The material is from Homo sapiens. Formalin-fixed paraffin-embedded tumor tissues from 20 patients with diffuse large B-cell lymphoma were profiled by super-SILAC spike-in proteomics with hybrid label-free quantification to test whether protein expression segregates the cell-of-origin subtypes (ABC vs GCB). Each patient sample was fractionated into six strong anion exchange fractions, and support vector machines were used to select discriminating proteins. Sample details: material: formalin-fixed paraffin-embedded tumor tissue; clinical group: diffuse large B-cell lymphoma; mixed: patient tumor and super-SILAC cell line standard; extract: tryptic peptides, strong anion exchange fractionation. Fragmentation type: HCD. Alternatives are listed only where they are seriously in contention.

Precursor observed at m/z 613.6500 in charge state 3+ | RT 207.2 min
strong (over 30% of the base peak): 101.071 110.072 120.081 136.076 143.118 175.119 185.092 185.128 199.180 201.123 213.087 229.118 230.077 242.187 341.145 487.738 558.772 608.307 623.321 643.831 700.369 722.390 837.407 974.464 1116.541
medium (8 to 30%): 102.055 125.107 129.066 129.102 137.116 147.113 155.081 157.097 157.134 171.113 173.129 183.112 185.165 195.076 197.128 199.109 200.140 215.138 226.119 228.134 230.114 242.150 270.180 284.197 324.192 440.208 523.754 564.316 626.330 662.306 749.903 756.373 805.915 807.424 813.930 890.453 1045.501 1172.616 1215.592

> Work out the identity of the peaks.
175.119: y1 | 623.321: y5 | 722.390: y6 | 837.407: y7 | 974.464: y8 | 487.738: y8²⁺ | 1045.501: y9 | 1116.541: y10 | 558.772: y10²⁺ | 1215.592: y11 | 608.307: y11²⁺ | 643.831: y12²⁺ | 700.369: y13²⁺ | 749.903: y14²⁺ | 813.930: y15²⁺ | 213.087: b2 | 341.145: b3 | 440.208: b4 | 195.076: b2-H2O | 185.092: a2 | 129.102: int VG-CO | 143.118: int AV-CO | 157.097: int VG | 157.134: int LA-CO | 171.113: int AV | 185.128: int LA | 200.140: int QV-CO | 226.119: int PQ | 228.134: int QV | 242.150: int AVA | 284.197: int VLA | 101.071: Q immonium | 102.055: E immonium | 110.072: H immonium | 136.076: Y immonium

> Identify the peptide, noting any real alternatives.
DPQVLAVAAHDVGEYVR, 99%

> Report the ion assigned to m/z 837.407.
The ion at m/z 837.407 is y7, corresponding to the last 7 residues (DVGEYVR), charge 1+.

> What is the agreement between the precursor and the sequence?
The calculated m/z is 613.6514, so the error is -2.2 ppm.

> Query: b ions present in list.
b2, b3 and b4.

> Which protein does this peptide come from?
V-type proton ATPase subunit H (ATP6V1H, Q9UI12), residues 403 to 419.